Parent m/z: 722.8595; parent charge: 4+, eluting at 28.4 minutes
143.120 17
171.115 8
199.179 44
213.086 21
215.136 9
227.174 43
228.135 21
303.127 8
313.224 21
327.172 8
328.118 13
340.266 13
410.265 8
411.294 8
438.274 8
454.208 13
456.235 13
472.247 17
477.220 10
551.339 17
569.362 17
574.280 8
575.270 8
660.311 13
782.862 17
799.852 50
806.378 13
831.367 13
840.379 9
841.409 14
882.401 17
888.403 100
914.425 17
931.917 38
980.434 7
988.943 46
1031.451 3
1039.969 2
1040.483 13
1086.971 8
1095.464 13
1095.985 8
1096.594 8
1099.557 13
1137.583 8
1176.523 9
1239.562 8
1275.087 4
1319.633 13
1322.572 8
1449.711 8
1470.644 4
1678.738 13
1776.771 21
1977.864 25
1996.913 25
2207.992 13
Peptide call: IIIAGTLETNSPDDEYGFKQEIFC[Carbamidomethyl]K [0.90]
PTMs: carbamidomethylation on C24 | Formula: C129H198N30O43S | Calculated monoisotopic mass: 2887.3950 Da | Backbone bonds with an ion: 11 of 24 | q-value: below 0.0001 | Measured neutral mass: 2887.409 Da | Residues whose order the peaks leave open: G5-T6, L7-T9, D13-E15, Y16-G17, F18-I22, F23-K25
Ion assignments:
143.120 17 n/a
171.115 8 n/a
199.179 44 a2
213.086 21 internal-PD
215.136 9 internal-TL
227.174 43 b2
228.135 21 n/a
303.127 8 internal-TNS
313.224 21 n/a
327.172 8 n/a
328.118 13 n/a
340.266 13 b3
410.265 8 n/a
411.294 8 b4
438.274 8 n/a
454.208 13 y3
456.235 13 n/a
472.247 17 n/a
477.220 10 n/a
551.339 17 n/a
569.362 17 b6
574.280 8 n/a
575.270 8 n/a
660.311 13 n/a
782.862 17 n/a
799.852 50 n/a
806.378 13 y6-H2O
831.367 13 y13-NH3(2+)
840.379 9 n/a
841.409 14 n/a
882.401 17 n/a
888.403 100 y14(2+)
914.425 17 n/a
931.917 38 y15(2+)
980.434 7 y16-NH3(2+)
988.943 46 y16(2+)
1031.451 3 n/a
1039.969 2 n/a
1040.483 13 n/a
1086.971 8 n/a
1095.464 13 y18-NH3(2+)
1095.985 8 n/a
1096.594 8 b11-NH3
1099.557 13 y8
1137.583 8 n/a
1176.523 9 n/a
1239.562 8 y21(2+)
1275.087 4 y22(2+)
1319.633 13 y10
1322.572 8 n/a
1449.711 8 n/a
1470.644 4 n/a
1678.738 13 y13
1776.771 21 n/a
1977.864 25 n/a
1996.913 25 n/a
2207.992 13 n/a

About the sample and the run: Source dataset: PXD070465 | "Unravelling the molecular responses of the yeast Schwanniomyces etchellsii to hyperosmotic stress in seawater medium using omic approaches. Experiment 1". Recorded for this sample: organism: Schwanniomyces etchellsii; strain: CECT 11406; material: yeast cells. Proteolytic enzyme: trypsin. Instrument used: TripleTOF 6600+.